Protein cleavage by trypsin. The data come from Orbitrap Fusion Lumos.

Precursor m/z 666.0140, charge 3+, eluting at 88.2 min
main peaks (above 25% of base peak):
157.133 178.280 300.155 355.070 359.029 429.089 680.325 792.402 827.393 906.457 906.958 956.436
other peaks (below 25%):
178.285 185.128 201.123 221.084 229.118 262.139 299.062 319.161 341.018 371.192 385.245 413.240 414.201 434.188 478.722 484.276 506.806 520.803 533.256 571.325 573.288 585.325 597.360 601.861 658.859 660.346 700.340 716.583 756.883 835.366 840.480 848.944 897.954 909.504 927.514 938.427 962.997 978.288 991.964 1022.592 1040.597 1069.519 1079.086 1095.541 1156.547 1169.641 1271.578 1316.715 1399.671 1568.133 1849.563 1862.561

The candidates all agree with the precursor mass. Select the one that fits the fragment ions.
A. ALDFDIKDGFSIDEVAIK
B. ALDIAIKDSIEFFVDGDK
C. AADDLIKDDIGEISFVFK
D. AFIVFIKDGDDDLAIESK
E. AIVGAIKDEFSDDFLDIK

Choice B, ALDIAIKDSIEFFVDGDK.

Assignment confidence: 99%
Assignments: y16++ isotope 906.958 | y16++ 906.457 | y14++ 792.402 | y6 680.325 | a2 157.133 | b3 300.155 | y8 956.436 | y7 827.393 | y4 434.188 | y5 533.256 | y15++ 848.944 | b2 185.128 | y13++ 756.883 | b11 1169.641 | y11 1271.578 | y12++ 700.340 | b9 927.514 | b4 413.240 | y3 319.161 | b5 484.276 | b10 1040.597 | b11++ 585.325 | y7++ 414.201 | a4 385.245 | internal LD 229.118 | b6 597.360 | y12 1399.671 | b9-H2O 909.504 | y8++ 478.722 | b10-H2O 1022.592 | internal SI 201.123 | y10 1156.547 | b12++ 658.859 | y8-H2O 938.427 | b12 1316.715 | y17++ 962.997 | b10++ 520.803 | b8 840.480 | y9 1069.519 | y2 262.139